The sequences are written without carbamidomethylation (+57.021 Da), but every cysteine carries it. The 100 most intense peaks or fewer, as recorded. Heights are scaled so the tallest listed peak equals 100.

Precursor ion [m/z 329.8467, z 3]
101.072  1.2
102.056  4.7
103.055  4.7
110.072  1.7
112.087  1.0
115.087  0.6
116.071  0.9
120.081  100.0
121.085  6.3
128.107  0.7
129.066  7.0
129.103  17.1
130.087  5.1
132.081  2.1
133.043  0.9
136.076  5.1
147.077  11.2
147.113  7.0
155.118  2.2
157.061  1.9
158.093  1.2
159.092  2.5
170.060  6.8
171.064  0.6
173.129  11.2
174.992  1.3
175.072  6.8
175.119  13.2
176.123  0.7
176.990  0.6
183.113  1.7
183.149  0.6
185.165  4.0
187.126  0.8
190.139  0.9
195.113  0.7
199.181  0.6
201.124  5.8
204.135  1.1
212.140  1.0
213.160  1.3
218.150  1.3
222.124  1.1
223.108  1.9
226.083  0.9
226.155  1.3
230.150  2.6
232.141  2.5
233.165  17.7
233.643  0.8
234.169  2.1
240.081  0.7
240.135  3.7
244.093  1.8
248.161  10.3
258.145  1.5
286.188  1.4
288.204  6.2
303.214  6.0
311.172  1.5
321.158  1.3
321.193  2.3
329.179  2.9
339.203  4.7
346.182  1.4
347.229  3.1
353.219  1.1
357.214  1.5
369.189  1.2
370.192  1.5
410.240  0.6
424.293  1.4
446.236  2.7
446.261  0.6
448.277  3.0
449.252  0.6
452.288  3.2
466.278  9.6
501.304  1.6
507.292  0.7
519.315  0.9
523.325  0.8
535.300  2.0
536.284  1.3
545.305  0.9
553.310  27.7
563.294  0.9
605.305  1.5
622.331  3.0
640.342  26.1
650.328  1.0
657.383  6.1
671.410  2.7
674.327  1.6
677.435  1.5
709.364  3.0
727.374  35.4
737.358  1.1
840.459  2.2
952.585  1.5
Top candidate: FISSSYKR
ID confidence: 0.99
Modifications: none
Chemical formula: C45H70N12O13
Calculated monoisotopic mass: 986.5185 Da
Intensity explained: 64%
Bond coverage: 7 of 7
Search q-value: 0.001
From protein: ATP-dependent RNA helicase DDX54 (Ddx54, Q8K4L0)
Protein positions: 750-757
Species: Mus musculus
Order taken from the database: none
Peaks accounted for:
imm. R-NH3	112.087
imm. F	120.081
imm. F M+1	121.085
imm. Y	136.076
int(SS-CO)	147.077
int(SS-H2O)	157.061
y1-NH3	158.093
int(IS-CO)	173.129
int(SS)	175.072
y1	175.119
y1 M+1	176.123
int(IS-H2O)	183.113
int(IS)	201.124
a2	233.165
y3^2	233.643
a2 M+1	234.169
y2-NH3	286.188
y2	303.214
y3-NH3	449.252
y3	466.278
y4-H2O	535.300
y4-NH3	536.284
y4	553.310
y5-H2O	622.331
y5	640.342
y6-H2O	709.364
y6	727.374
y7	840.459

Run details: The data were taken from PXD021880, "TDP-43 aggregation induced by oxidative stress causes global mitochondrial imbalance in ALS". The material is from Mus musculus. The proteins were cleaved with trypsin. The experiment used Q Exactive HF as its mass spectrometer. Multiply charged fragments may be listed at their singly charged m/z, since the data were charge-deconvoluted.